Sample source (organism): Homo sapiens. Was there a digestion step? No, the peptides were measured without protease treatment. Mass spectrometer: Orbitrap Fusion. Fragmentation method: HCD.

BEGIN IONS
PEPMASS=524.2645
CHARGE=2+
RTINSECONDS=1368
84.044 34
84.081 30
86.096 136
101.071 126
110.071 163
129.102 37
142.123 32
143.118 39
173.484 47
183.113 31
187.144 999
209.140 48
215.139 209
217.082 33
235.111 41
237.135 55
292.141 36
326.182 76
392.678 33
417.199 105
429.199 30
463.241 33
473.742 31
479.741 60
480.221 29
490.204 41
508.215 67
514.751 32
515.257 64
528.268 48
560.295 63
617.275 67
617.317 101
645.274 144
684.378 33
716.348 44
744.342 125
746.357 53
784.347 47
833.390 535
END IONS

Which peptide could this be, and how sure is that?
  TLSEGPHHVA 99%

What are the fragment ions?
- 84.044: immonium E-H2O
- 86.096: immonium L/I
- 110.071: immonium H
- 187.144: a2
- 209.140: HV-CO internal
- 215.139: b2
- 217.082: SE internal
- 237.135: HV internal
- 292.141: GPH internal
- 326.182: y3
- 417.199: y8++
- 429.199: GPHH internal
- 463.241: y4
- 473.742: y9++
- 479.741: b9++
- 515.257: p-H2O++
- 560.295: y5
- 617.317: y6
- 746.357: y7
- 833.390: y8

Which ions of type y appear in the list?
y3, y4, y5, y6, y7, y8 and y9.

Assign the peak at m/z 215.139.
m/z 215.139, ion b2, the first 2 residues (TL), charge 1+.